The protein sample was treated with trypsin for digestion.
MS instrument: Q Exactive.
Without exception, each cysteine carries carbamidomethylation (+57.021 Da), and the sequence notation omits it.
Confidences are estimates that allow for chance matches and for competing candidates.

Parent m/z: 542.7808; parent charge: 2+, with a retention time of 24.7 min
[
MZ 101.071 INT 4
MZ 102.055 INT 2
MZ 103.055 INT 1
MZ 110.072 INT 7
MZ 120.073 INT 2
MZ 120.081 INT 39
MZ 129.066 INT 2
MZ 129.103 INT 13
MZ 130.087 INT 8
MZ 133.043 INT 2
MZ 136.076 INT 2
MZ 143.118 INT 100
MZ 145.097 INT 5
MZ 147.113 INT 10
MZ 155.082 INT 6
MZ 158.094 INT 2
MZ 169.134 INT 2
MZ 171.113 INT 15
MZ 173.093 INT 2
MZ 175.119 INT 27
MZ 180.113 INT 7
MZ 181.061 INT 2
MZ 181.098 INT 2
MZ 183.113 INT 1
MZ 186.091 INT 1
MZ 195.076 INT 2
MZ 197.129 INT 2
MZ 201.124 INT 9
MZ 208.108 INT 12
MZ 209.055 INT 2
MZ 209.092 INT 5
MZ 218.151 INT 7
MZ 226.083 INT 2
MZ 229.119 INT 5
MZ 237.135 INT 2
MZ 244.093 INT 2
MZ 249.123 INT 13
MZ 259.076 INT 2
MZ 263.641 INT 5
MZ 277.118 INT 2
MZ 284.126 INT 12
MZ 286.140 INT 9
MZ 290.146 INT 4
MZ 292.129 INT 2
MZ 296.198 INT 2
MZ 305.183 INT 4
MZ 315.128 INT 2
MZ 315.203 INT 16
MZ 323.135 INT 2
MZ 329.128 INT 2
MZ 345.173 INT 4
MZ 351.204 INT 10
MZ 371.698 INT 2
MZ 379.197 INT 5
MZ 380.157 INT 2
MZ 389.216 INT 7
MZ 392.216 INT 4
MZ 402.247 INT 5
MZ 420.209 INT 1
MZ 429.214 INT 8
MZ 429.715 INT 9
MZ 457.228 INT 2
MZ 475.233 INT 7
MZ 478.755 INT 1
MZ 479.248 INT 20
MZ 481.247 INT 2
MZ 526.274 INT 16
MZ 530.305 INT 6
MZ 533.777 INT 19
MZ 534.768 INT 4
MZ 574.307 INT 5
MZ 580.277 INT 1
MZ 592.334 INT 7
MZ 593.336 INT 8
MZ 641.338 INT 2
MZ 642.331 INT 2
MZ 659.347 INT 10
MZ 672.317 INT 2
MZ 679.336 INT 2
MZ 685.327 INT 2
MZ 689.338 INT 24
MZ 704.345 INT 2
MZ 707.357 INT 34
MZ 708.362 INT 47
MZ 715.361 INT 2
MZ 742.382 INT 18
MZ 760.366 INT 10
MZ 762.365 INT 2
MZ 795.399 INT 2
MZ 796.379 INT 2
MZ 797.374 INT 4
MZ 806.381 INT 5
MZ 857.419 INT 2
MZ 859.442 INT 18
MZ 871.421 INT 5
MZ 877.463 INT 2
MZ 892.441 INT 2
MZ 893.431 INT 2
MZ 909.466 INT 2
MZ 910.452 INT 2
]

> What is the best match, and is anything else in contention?
QPGIYHVDR (0.99)

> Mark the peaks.
a1+ (101.07) | H immonium (110.07) | Y immonium (136.08) | y1-NH3+ (158.09) | y1+ (175.12) | b2-H2O+ (208.11) | b2-NH3+ (209.09) | y4++ (263.64) | y2+ (290.15) | y5++ (345.17) | b4-NH3+ (379.20) | y3+ (389.22) | y8++ (478.76) | y4+ (526.27) | p-H2O++ (533.78) | y5-NH3+ (672.32) | y5+ (689.34) | y7+ (859.44) | b8-H2O+ (892.44) | b8+ (910.45)
Looks chimeric with: FEM(ox)EQNLR (2+, m/z 541.75): b2+ (277.12) | y3+ (402.25) | y4+ (530.31) | y5+ (659.35) | y6+ (806.38)